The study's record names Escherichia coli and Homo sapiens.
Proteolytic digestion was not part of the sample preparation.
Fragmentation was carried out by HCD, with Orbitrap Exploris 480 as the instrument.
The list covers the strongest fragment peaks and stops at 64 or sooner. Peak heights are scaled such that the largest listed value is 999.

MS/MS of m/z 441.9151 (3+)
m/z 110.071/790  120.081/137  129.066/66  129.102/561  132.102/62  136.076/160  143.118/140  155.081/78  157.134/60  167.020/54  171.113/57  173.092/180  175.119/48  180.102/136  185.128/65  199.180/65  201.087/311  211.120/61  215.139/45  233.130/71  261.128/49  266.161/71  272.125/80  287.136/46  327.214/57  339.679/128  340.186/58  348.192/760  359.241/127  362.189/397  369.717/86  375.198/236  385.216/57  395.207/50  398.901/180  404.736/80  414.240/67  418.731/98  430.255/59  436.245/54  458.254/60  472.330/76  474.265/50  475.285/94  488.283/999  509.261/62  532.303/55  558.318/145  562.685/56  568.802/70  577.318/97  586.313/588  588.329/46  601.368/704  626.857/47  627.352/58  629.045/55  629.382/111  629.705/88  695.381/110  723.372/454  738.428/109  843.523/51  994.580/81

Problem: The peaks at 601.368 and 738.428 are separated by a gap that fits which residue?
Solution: Gap of 137.060 observed, consistent with residue mass 137.059 for histidine (H).

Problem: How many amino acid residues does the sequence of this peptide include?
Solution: Number of residues: 11.

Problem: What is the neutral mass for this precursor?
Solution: 1322.723 Da, which is the difference m/z − 1.00728 multiplied by 3.

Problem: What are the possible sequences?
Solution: AVRMQHLIARE (near certain)

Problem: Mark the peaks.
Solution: 375.198 is y3 | 488.283 is y4 | 601.368 is y5 | 738.428 is y6 | 369.717 is y6^2+ | 577.318 is y9^2+ | 385.216 is y9^3+ | 626.857 is y10^2+ | 171.113 is b2 | 327.214 is b3 | 458.254 is b4 | 586.313 is b5 | 723.372 is b6 | 362.189 is b6^2+ | 418.731 is b7^2+ | 287.136 is y2-NH3 | 568.802 is y9-NH3^2+ | 143.118 is a2 | 558.318 is a5 | 695.381 is a6 | 436.245 is p-NH3^3+ | 157.134 is int IA-CO | 185.128 is int IA | 110.071 is immonium H